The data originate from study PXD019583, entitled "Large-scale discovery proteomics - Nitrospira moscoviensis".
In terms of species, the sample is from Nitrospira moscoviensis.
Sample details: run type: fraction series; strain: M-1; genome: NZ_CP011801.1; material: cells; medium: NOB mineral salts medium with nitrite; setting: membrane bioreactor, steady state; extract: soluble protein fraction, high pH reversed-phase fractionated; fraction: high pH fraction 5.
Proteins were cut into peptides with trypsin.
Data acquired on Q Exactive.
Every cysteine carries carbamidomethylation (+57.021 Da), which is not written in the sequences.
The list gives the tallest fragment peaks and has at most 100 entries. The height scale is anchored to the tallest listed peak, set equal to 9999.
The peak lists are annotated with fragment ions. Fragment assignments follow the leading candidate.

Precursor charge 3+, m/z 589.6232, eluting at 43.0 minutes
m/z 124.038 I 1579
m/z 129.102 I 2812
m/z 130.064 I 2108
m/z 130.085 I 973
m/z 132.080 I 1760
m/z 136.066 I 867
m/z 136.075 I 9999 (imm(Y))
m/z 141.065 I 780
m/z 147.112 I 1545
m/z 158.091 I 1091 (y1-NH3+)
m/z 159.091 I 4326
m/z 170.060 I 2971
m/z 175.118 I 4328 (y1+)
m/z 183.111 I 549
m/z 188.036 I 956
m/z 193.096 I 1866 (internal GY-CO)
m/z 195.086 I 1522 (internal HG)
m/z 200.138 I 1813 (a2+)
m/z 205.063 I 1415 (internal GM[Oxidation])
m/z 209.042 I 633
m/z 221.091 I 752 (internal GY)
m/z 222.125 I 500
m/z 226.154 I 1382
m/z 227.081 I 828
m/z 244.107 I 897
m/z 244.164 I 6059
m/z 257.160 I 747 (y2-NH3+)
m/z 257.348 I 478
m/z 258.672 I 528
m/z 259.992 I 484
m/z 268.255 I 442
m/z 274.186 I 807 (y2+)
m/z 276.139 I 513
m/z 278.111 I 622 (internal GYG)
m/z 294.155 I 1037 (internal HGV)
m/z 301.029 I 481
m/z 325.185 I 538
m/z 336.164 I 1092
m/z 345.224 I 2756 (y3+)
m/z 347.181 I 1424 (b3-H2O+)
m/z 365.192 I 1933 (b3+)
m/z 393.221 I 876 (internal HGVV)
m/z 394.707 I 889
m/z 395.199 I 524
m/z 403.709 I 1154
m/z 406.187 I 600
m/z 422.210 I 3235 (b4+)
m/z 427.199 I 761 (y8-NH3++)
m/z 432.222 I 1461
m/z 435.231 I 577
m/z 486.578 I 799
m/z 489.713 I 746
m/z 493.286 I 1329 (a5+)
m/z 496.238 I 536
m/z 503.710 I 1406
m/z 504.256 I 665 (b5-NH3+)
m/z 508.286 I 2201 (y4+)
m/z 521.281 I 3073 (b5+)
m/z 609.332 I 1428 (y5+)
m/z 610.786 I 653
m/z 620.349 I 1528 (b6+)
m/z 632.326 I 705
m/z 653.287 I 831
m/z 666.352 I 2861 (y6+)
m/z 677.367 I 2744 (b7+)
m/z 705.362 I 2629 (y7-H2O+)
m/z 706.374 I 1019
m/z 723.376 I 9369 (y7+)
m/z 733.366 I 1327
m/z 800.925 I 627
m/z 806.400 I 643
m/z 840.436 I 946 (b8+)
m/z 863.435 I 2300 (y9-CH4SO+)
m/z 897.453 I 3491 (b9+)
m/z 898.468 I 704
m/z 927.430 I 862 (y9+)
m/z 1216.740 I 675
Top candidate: NIHGVVGYGM[Oxidation]GGTYAVR (99%)
PTMs: oxidation on M10
Theoretical neutral mass: 1765.8570 Da
Precursor neutral mass: 1765.848 Da